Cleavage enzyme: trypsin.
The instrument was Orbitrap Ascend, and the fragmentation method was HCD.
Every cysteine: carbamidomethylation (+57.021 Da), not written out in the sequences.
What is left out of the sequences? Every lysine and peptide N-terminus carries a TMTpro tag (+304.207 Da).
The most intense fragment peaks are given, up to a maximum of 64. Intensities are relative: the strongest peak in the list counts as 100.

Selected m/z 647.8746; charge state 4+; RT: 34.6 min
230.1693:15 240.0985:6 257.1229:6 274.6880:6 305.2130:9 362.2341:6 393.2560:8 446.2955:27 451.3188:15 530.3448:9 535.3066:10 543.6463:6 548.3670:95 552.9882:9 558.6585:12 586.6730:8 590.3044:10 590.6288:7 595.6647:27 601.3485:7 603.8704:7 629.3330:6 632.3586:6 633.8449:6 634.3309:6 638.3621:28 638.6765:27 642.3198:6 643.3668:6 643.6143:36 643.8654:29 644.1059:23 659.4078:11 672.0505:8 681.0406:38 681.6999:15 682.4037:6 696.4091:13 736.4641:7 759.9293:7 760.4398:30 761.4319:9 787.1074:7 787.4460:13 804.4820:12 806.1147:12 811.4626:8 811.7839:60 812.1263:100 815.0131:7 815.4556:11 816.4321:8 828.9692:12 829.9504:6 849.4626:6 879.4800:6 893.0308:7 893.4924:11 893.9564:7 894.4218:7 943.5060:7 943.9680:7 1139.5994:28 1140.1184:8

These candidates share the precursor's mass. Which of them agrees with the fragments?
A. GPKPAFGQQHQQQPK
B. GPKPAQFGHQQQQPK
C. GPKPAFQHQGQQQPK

The answer is GPKPAFGQQHQQQPK, option A. b and y ion matches: 17 for A, 14 for B and 14 for C.

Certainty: 0.99
Identified fragments: 451.3188: y1; 548.3670: y2; 274.6880: y2²⁺; 804.4820: y4; 535.3066: y6²⁺; 849.4626: y12²⁺; 362.2341: b1; 446.2955: b3²⁺; 530.3448: b5²⁺; 603.8704: b6²⁺; 696.4091: b8²⁺; 760.4398: b9²⁺; 828.9692: b10²⁺; 552.9882: b10³⁺; 595.6647: b11³⁺; 638.3621: b12³⁺; 681.0406: b13³⁺; 659.4078: y3-NH3; 787.4460: y4-NH3; 643.3668: precursor-H2O⁴⁺; 643.6143: precursor-NH3⁴⁺; 257.1229: QQ internal; 305.2130: cleaved tag; 643.8654: precursor-NH3⁴⁺ M+1